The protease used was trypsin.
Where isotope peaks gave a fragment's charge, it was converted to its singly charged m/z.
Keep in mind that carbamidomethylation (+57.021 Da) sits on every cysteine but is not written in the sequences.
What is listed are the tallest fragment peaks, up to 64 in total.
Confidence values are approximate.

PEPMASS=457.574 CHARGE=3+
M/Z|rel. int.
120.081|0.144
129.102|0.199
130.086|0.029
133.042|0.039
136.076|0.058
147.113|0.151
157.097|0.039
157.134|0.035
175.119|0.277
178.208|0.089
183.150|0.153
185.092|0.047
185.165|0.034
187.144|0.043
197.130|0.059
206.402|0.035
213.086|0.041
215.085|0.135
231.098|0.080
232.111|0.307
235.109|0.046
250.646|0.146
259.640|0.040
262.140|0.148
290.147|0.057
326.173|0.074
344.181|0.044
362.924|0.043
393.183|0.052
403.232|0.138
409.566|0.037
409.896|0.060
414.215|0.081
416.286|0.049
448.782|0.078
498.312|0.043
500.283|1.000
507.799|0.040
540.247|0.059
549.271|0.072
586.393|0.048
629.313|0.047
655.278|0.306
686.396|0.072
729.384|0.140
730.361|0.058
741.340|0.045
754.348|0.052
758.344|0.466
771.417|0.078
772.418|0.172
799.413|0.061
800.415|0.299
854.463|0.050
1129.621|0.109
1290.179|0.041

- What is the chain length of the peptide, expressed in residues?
  Residues: 11.

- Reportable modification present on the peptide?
  The answer is no.

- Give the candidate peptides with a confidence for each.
  IYHSQELPIDR [99%]

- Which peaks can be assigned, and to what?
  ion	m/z
y4	500.283
b6	758.344
y1	175.119
y4^2	250.646
y3	403.232
b3	414.215
int. PID	326.173
imm. Y	136.076
y2	290.147
b5	629.313